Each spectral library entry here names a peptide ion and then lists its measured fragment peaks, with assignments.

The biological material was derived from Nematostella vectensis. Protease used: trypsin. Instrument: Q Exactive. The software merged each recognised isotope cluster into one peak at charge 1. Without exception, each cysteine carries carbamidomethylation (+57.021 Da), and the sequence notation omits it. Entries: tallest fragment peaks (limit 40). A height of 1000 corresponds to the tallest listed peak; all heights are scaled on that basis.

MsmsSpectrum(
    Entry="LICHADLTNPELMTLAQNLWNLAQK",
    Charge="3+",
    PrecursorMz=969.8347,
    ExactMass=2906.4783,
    peakList={227.10: (315, "PE internal"), 258.15: (135, "y2-17"), 340.19: (182, "PEL internal"), 346.21: (262, "y3"), 459.30: (161, "y4"), 554.27: 161, 573.34: (304, "y5"), 710.33: (124, "b6"), 759.41: (360, "y6"), 796.39: (157, "b14-18(2+)"), 805.40: (124, "b14(2+)"), 823.41: (268, "b7"), 872.48: 297, 906.46: (148, "b8-18"), 924.45: (158, "b8"), 986.54: (294, "y8"), 1001.50: 152, 1018.47: 129, 1020.49: (359, "b9-18"), 1038.50: (1000, "b9"), 1044.50: 254, 1081.59: 111, 1097.57: (238, "y9-17"), 1114.59: (498, "y9"), 1143.57: 132, 1185.63: (742, "y10"), 1264.60: (582, "b11"), 1298.72: (215, "y11"), 1360.67: (138, "b12-17"), 1377.68: (436, "b12"), 1378.70: 141, 1399.77: (168, "y12"), 1883.99: 163, 1938.01: 186, 2110.12: 172, 2221.16: 292, 2238.18: 544, 2335.22: 182, 2338.25: 528, 2649.44: 823}
)
Reliability: secure, 99%

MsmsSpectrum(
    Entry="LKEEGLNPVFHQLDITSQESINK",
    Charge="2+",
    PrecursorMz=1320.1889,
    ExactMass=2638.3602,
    peakList={261.16: (24, "y2"), 461.27: (35, "y4"), 590.31: (13, "y5"), 670.38: (15, "b6"), 767.39: (13, "b7-17"), 784.42: (50, "b7"), 805.40: (24, "y7"), 906.45: (32, "y8"), 980.54: (22, "b9"), 1019.54: (43, "y9"), 1127.61: (22, "b10"), 1133.56: (27, "b20(2+)"), 1247.64: (46, "y11"), 1248.12: 16, 1264.67: (39, "b11"), 1303.65: 13, 1311.20: 18, 1375.71: (27, "y12"), 1392.72: (19, "b12"), 1505.80: (22, "b13"), 1512.76: (55, "y13"), 1620.84: (20, "b14"), 1621.83: 27, 1659.82: (16, "y14"), 1660.84: 19, 1733.92: (15, "b15"), 1834.97: (15, "b16"), 1855.95: (73, "y16"), 1970.00: (18, "y17"), 2140.11: (19, "y19"), 2179.09: (33, "b19"), 2248.12: (25, "b20-18"), 2269.13: (26, "y20"), 2361.20: (24, "b21-18"), 2379.22: (28, "b21"), 2398.18: (23, "y21"), 2511.27: 17, 2603.32: 19, 2622.34: 151, 2639.36: (1000, "prec")}
)
Reliability: secure, 99%